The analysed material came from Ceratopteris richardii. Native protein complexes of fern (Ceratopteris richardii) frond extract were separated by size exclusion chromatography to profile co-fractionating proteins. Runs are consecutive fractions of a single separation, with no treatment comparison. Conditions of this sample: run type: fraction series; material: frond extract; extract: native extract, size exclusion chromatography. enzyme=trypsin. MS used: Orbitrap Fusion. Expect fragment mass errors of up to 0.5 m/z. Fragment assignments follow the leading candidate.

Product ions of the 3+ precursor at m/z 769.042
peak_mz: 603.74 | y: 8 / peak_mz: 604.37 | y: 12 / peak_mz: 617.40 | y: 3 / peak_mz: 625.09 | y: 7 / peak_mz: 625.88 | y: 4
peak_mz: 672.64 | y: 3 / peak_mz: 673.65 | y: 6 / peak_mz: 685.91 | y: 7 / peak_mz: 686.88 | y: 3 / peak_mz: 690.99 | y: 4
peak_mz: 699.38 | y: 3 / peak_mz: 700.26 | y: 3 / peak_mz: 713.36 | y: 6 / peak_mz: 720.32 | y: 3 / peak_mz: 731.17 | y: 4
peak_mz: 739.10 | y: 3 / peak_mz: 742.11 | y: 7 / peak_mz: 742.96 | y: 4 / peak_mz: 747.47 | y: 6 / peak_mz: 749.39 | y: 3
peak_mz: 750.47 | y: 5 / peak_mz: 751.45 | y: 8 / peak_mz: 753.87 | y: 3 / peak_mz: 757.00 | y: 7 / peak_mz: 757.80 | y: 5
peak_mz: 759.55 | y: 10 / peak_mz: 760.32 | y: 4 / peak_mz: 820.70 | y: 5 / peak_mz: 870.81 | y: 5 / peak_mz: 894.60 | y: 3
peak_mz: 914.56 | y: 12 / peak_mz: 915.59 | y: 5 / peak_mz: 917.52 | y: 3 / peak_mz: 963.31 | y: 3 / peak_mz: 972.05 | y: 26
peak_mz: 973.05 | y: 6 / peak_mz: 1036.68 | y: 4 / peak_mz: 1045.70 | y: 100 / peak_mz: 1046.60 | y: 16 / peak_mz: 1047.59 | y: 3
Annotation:
- 604.37: y17-H2O 3+ or y17-NH3 3+
- 914.56: y17 2+
- 972.05: y18 2+
- 1045.70: y19 2+
First choice: SQFDSTVGIHPTAAEELVTM[Oxidation]R (90%)
PTMs: oxidation on M20
Monoisotopic mass: 2304.1056 Da
Share of listed intensity explained: 46%
Cleavages seen: 3 of 20
Source protein: Glutathione reductase (KP509_03G088400, A0A8T2V5W3)
Residues: 512-532
Order not fixed by the main ion series: S1-Q2, S5-R21